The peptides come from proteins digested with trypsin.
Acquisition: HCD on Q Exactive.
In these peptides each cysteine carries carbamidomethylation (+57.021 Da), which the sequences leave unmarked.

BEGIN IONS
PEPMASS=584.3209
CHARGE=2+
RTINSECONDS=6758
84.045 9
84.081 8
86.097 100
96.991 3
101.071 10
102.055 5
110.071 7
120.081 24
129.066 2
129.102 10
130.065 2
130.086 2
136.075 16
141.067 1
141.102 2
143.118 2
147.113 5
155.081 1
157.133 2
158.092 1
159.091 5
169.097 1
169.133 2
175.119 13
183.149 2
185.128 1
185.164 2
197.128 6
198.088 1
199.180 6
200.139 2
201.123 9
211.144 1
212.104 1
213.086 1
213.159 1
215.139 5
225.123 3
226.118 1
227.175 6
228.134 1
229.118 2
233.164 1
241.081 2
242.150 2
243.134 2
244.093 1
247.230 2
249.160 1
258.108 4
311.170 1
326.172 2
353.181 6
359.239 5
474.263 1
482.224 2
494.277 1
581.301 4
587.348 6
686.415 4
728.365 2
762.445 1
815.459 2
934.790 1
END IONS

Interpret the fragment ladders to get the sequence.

Taking the precursor at m/z 584.3209 with its charge of 2+, we get a neutral mass of 1166.627 Da.

The y series goes from the C-terminus, and its starting value is water plus a proton (19.018):
y1 175.119: +156.101 = R
y3 359.239: +184.120 = tentatively A + L/I, order unknown
y4 474.263: +115.024 = D
y5 587.348: +113.085 = L/I
y6 686.415: +99.067 = V
y7 815.459: +129.044 = E
From the end of the y ladder to the whole peptide (MH+): 352.18 = an unassigned stretch

For the b series, read from the N-terminus and start from a proton (1.007):
b(n) 225.123: +224.116 = an unassigned stretch
b(n) 353.181: +128.058 = Q
b(n) 482.224: +129.043 = E

These singly charged ions give only part of the sequence: [224.116 Da]QEVLD[184.120 Da]R. Each L may be isoleucine.

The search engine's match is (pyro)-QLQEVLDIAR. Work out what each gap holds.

- (pyro)-QL: calculated 224.116, observed 224.116
- IA: calculated 184.121, observed 184.120
The whole peptide comes to 1166.630 Da, against 1166.627 measured.

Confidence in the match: secure, 99%
Explained peaks: 175.119 (y1); 359.239 (y3); 474.263 (y4); 587.348 (y5); 686.415 (y6); 815.459 (y7); 225.123 (b2); 353.181 (b3); 482.224 (b4); 158.092 (y1-NH3); 84.045 (a1); 197.128 (a2); 157.133 (internal IA-CO); 185.128 (internal IA); 185.164 (internal VL-CO); 201.123 (internal EV-CO); 213.159 (internal VL); 229.118 (internal EV); 242.150 (internal LQ); 258.108 (internal QE); 86.097 (L/I immonium); 101.071 (Q immonium); 102.055 (E immonium)